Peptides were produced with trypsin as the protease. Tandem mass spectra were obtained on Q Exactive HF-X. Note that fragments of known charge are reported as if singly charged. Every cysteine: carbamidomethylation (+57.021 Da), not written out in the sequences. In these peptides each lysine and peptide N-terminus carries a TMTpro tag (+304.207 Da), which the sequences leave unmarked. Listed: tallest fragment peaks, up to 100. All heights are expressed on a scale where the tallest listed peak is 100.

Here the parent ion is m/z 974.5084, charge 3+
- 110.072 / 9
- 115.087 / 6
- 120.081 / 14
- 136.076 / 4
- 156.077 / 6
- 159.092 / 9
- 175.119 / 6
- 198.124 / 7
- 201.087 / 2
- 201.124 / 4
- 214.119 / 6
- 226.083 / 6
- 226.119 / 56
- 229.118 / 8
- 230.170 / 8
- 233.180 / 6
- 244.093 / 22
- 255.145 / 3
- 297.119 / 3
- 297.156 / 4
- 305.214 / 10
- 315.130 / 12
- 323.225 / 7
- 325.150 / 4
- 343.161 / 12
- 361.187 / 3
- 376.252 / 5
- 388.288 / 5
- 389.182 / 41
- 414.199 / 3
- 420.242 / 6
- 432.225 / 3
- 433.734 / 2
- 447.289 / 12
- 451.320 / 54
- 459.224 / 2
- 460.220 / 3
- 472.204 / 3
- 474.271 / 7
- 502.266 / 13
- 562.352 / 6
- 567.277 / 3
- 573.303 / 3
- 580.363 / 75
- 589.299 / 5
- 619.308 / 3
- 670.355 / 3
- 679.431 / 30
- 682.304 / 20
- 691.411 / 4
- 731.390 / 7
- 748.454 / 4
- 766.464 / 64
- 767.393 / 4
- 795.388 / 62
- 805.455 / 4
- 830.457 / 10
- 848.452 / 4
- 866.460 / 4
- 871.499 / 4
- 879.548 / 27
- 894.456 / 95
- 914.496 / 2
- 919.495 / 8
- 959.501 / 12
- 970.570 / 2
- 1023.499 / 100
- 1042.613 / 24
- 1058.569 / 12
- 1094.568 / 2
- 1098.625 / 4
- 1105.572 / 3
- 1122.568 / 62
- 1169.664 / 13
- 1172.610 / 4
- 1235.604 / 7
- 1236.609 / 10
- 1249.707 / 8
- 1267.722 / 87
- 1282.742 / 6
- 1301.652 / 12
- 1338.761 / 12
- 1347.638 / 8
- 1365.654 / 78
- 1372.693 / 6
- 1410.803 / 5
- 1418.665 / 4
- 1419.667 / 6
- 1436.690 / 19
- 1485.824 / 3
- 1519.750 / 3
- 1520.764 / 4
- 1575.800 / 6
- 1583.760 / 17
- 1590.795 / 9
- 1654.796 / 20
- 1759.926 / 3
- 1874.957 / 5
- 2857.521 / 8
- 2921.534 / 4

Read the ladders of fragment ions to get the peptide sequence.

For precursor m/z 974.5084 and charge 3+: neutral mass 2920.503 Da.

y series from the C-terminal end, starting value H2O + H+ (19.018):
y1 451.320: +432.302 = K(+304.21)
y2 580.363: +129.043 = E
y3 679.431: +99.068 = V
y4 766.464: +87.033 = S
y5 879.548: +113.084 = L/I
y6 1042.613: +163.065 = Y
y8 1267.722: +225.109 = a gap that may be P + Q (this step gives no order)
y9 1338.761: +71.039 = A
y10 1485.824: +147.063 = F
Beyond the last y ion, up to the whole peptide (MH+): 1435.69 = a stretch of undetermined residues

b ions in order from the N-terminus, measured from a proton (1.007):
b1 420.242: +419.235 = D with the terminal +304.21
b2 567.277: +147.035 = M(+15.99)
b3 682.304: +115.027 = D
b4 795.388: +113.084 = L/I
b5 894.456: +99.068 = V
b6 1023.499: +129.043 = E
b7 1122.568: +99.069 = V
b8 1236.609: +114.041 = N
b9 1365.654: +129.045 = E
b10 1436.690: +71.036 = A
b11 1583.760: +147.070 = F
b12 1654.796: +71.036 = A

These singly charged ions give only part of the sequence: DM[+15.9949]DLVEVNEAFA{225.109}YLSVEK. L stands for leucine or isoleucine, which have the same mass.

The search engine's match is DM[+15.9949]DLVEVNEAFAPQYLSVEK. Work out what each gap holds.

- PQ: calculated 225.111, observed 225.109
Calculated mass 2920.503 Da; observed 2920.503 Da.

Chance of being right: 0.99
Peak annotations: [(120.081, "immonium F"), (136.076, "immonium Y"), (198.124, "internal PQ-CO"), (201.087, "internal EA"), (201.124, "internal LS"), (214.119, "internal VN"), (226.083, "internal NE-H2O"), (226.119, "internal PQ"), (229.118, "internal DL"), (244.093, "internal NE"), (297.119, "internal NEA-H2O"), (297.156, "internal APQ"), (305.214, "cleaved tag"), (315.130, "internal NEA"), (325.150, "internal EVN-H2O"), (343.161, "internal EVN"), (389.182, "internal PQY"), (414.199, "internal VNEA"), (420.242, "b_1"), (451.320, "y_1"), (460.220, "internal APQY"), (472.204, "internal EVNE"), (502.266, "internal PQYL"), (562.352, "y_2-H2O"), (567.277, "b_2"), (580.363, "y_2"), (589.299, "internal PQYLS"), (679.431, "y_3"), (682.304, "b_3"), (731.390, "b_4-CH4SO"), (748.454, "y_4-H2O"), (766.464, "y_4"), (767.393, "a_4"), (795.388, "b_4"), (830.457, "b_5-CH4SO"), (866.460, "a_5"), (879.548, "y_5"), (894.456, "b_5"), (959.501, "b_6-CH4SO"), (1023.499, "b_6"), (1042.613, "y_6"), (1058.569, "b_7-CH4SO"), (1094.568, "a_7"), (1122.568, "b_7"), (1172.610, "b_8-CH4SO"), (1236.609, "b_8"), (1249.707, "y_8-H2O"), (1267.722, "y_8"), (1301.652, "b_9-CH4SO"), (1338.761, "y_9"), (1347.638, "b_9-H2O"), (1365.654, "b_9"), (1372.693, "b_10-CH4SO"), (1419.667, "b_10-NH3"), (1436.690, "b_10"), (1485.824, "y_10"), (1519.750, "b_11-CH4SO"), (1520.764, "b_11-CH4SO isotope"), (1583.760, "b_11"), (1590.795, "b_12-CH4SO"), (1654.796, "b_12"), (2921.534, "p")]